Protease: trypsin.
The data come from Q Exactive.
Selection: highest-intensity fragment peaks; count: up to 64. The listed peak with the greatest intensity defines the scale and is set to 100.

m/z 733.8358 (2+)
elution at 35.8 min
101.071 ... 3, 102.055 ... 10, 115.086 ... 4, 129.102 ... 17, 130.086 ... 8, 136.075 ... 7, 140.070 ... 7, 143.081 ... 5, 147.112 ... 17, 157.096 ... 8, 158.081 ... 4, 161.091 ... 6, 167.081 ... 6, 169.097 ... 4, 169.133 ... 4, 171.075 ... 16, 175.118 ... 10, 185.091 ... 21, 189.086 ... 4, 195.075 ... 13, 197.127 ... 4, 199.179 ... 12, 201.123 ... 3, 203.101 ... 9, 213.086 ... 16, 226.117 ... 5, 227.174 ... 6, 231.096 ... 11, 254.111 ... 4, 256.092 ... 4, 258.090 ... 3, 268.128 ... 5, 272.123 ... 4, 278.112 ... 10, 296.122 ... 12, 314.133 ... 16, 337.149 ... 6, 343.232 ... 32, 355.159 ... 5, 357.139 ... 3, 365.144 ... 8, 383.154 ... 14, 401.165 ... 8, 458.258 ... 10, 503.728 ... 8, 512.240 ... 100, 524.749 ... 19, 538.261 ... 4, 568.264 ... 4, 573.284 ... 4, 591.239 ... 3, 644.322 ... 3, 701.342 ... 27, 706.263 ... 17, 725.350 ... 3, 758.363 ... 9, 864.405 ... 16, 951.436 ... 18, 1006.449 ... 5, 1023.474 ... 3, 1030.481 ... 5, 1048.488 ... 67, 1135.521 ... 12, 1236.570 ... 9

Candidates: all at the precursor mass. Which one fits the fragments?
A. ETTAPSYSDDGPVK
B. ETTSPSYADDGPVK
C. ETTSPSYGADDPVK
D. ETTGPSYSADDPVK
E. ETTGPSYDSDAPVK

C, ETTSPSYGADDPVK.

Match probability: 99%
Marked peaks:
147.112,y1
343.232,y3
458.258,y4
573.284,y5
644.322,y6
701.342,y7
864.405,y8
951.436,y9
1048.488,y10
524.749,y10++
1135.521,y11
568.264,y11++
1236.570,y12
231.096,b2
129.102,y1-H2O
130.086,y1-NH3
1030.481,y10-H2O
213.086,b2-H2O
314.133,b3-H2O
401.165,b4-H2O
102.055,a1
203.101,a2
157.096,internal SP-CO
161.091,internal TS-CO
167.081,internal SP-H2O
169.133,internal PV-CO
171.075,internal TS-H2O
185.091,internal SP
189.086,internal TS
197.127,internal PV
254.111,internal SPS-H2O
272.123,internal SPS
591.239,internal PSYGAD
136.075,Y immonium